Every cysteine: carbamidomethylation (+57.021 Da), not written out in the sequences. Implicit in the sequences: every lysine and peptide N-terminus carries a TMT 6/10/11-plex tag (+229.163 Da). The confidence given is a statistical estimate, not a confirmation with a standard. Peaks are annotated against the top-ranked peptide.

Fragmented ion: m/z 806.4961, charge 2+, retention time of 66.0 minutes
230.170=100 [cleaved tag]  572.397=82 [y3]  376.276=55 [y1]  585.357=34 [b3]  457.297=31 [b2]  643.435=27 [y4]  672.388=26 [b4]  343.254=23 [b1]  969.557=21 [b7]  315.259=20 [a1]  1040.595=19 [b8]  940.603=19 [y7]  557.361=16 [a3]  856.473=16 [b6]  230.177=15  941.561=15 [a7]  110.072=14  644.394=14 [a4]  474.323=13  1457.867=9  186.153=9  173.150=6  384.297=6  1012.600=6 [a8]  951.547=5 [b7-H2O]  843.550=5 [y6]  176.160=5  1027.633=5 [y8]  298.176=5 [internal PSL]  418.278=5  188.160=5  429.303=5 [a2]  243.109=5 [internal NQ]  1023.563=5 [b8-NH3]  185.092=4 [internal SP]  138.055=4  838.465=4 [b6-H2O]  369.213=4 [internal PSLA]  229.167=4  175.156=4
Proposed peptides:
1) LNQSPSLAPVK [0.99]
Modifications: only the fixed ones
Mass error: +0.9 ppm
Explained intensity: 85%
From protein: Activity-dependent neuroprotector homeobox protein (ADNP, Q9H2P0)
Position in protein: 706-716
Observed mass: 1610.978 Da

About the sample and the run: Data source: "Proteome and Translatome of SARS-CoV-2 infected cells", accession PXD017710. In terms of species, the sample is from Homo sapiens. Experimental condition: run type: fraction series; material: cells; fraction: 7. Digestion of the proteins employed trypsin. Instrument = Q Exactive HF; fragmentation = HCD.